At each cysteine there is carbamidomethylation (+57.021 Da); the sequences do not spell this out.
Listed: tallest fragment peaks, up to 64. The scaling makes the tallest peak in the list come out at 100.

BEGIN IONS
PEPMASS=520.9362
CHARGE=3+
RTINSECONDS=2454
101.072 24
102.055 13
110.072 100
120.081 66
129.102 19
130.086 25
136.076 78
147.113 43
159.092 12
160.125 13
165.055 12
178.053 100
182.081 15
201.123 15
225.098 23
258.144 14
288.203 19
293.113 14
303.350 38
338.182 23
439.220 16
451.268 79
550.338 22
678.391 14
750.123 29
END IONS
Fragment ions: 147.113 y_1, 439.220 y_3, 225.098 b_2, 338.182 b_3, 451.268 b_4, 550.338 b_5, 678.391 b_6, 129.102 y_1-H2O, 130.086 y_1-NH3, 258.144 y_2-H2O, 201.123 SL internal, 293.113 YE internal, 101.072 Imm-Q, 102.055 Imm-E, 110.072 Imm-H, 136.076 Imm-Y
Top hit: HSLLVQTVEDYEK
Confidence in the match: near certain, 99%
Alternative assignments: -
Elemental formula: C69H109N17O24 | Precursor error: +2.3 ppm | Matched intensity: 63%

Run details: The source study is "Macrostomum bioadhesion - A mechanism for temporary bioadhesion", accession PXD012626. Taxon: Macrostomum lignano. Sample conditions: strain: DV1; material: tail tissue; extract: deglycosylated. Proteins were cut into peptides with trypsin. Run on Q Exactive, fragmented with HCD.